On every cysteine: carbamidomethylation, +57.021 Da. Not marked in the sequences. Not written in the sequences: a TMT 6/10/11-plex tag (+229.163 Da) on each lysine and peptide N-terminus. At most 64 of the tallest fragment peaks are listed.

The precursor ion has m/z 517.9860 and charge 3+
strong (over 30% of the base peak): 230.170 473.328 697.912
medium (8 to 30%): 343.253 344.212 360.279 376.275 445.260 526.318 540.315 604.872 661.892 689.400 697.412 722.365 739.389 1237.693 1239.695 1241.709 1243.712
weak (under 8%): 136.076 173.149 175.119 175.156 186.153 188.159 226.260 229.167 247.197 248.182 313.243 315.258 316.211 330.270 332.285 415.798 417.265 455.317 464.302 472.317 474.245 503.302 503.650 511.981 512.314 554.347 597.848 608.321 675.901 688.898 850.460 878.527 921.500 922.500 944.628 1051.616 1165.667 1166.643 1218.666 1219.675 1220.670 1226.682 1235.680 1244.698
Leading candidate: NTYNKPK
Estimated confidence: 0.99
Alternatives: none in contention
Mods: only the fixed ones | Calculated monoisotopic mass: 1550.9389 Da | Precursor mass error: -1.8 ppm | Explained intensity: 42% | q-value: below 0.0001 | Protein match: Inner nuclear membrane protein Man1 (LEMD3, Q9Y2U8) | Residues: 439-445 | Observed mass: 1550.936 Da | Residues whose order the peaks leave open: none
Fragment assignments: [(136.08, "imm. Y"), (230.17, "intact tag"), (344.21, "b1"), (376.28, "y1"), (415.80, "y3(2+)"), (417.27, "a2"), (445.26, "b2"), (455.32, "y2-18"), (464.30, "y4-17(2+)"), (473.33, "y2"), (511.98, "precursor-18(3+)"), (512.31, "precursor-17(3+)"), (540.32, "b5(2+)"), (554.35, "y5(2+)"), (604.87, "y6(2+)"), (608.32, "b3"), (722.37, "b4"), (944.63, "y4")]

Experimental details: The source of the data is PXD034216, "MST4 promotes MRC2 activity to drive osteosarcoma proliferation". The sample is from Homo sapiens. Experimental condition: strain: SaOS-2; material: osteosarcoma cells; tmt mix: MST4 overexpression and empty vector control, three replicates each. Proteins were proteolysed with trypsin. The mass spectrometer used was Orbitrap Fusion, with HCD as the fragmentation method.